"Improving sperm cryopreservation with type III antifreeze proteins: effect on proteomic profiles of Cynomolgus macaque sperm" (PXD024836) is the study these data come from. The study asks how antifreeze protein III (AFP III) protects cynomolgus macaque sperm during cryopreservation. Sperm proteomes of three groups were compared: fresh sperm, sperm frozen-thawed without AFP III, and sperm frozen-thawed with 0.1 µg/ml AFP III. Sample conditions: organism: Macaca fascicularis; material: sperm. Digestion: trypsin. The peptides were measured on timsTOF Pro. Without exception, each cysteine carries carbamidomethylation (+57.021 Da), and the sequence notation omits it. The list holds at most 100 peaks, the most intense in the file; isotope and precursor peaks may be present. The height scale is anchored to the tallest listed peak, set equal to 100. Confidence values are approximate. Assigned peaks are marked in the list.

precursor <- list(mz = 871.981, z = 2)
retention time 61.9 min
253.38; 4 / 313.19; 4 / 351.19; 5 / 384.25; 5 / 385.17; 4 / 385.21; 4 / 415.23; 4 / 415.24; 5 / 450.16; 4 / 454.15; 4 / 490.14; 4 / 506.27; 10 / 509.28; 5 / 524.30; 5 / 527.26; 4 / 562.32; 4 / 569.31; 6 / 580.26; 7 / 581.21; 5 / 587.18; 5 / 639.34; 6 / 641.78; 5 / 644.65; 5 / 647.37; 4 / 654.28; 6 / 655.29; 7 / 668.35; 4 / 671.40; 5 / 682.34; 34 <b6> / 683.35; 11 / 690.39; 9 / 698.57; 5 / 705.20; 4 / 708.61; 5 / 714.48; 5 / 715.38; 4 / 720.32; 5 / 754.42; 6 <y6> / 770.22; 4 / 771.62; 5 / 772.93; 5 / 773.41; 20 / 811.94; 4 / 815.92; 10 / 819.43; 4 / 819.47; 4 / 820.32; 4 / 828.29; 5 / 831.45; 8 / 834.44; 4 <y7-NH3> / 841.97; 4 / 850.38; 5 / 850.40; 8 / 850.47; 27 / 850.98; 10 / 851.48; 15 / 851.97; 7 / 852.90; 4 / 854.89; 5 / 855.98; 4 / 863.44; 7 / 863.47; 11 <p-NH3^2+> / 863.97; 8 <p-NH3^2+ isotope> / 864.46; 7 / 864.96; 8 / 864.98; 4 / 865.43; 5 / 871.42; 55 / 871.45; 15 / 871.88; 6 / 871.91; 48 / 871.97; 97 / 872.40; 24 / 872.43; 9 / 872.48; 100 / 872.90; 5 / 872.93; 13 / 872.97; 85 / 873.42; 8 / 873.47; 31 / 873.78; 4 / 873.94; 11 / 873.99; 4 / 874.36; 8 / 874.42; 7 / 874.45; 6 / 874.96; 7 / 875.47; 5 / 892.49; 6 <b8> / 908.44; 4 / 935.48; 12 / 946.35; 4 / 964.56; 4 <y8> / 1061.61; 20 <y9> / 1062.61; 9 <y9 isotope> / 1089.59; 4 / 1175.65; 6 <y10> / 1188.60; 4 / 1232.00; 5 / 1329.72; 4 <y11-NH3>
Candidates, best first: {"IPDAK[Carbamyl]NPLPVFVYAR": "35%"}